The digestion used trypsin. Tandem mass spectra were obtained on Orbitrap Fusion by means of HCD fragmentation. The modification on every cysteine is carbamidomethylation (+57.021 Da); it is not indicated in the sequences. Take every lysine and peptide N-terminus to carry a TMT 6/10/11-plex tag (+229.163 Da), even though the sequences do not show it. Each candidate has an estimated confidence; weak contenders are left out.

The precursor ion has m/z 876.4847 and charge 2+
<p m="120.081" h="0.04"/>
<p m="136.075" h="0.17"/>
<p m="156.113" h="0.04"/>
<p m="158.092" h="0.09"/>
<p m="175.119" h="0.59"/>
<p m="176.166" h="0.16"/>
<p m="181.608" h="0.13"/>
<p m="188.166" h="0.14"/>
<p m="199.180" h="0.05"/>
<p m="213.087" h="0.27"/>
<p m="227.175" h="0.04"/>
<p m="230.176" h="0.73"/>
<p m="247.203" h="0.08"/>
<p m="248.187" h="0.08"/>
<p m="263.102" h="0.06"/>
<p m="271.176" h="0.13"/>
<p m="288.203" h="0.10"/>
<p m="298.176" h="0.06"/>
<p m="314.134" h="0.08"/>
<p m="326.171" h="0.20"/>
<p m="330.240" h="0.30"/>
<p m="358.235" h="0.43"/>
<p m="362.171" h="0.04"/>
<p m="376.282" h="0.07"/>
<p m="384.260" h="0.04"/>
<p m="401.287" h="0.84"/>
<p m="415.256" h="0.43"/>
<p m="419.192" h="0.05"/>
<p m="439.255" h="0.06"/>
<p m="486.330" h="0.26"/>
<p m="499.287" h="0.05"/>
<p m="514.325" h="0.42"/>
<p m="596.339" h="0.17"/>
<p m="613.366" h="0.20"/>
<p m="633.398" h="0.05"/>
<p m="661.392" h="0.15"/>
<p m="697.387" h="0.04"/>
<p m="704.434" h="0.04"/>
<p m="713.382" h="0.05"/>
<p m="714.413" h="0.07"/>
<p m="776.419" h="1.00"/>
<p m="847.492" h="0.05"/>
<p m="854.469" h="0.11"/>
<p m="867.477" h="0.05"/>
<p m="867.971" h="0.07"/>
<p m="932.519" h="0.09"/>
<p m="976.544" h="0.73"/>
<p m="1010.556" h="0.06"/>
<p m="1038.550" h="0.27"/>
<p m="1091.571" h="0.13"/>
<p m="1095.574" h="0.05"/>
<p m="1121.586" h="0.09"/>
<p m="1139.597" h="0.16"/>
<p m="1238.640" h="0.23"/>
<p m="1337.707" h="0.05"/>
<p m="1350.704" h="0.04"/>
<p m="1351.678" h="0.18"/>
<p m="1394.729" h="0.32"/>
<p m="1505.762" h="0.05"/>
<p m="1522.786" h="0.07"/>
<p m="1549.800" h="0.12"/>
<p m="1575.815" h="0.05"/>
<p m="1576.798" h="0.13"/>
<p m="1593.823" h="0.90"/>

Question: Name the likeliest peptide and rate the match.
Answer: {"QGVFDVYTPDILR": "99%"}

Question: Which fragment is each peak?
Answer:
120.081,imm F
136.075,imm Y
158.092,y1-NH3
175.119,y1
199.180,int. IL-CO
213.087,int. PD
227.175,int. IL
263.102,int. FD
271.176,y2-NH3
288.203,y2
314.134,int. TPD
326.171,int. PDI
362.171,int. VFD
384.260,y3-NH3
401.287,y3
419.192,int. GVFD
439.255,int. PDIL
499.287,y4-NH3
596.339,y5-NH3
613.366,y5
661.392,b4
697.387,y6-NH3
714.413,y6
776.419,b5
867.477,parent-H2O²⁺
867.971,parent-NH3²⁺
976.544,y8
1010.556,a7
1038.550,b7
1091.571,y9
1121.586,b8-H2O
1139.597,b8
1238.640,y10
1337.707,y11
1351.678,b10
1394.729,y12

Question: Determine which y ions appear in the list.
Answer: y1, y2, y3, y5, y6, y8, y9, y10, y11 and y12.

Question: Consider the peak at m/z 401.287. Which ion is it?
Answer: The peak at m/z 401.287 is assigned to y3, which represents the last 3 residues (ILR), charge 1+.

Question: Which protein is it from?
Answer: Formate acetyltransferase 1 (pflB, P09373), residues 147 to 159.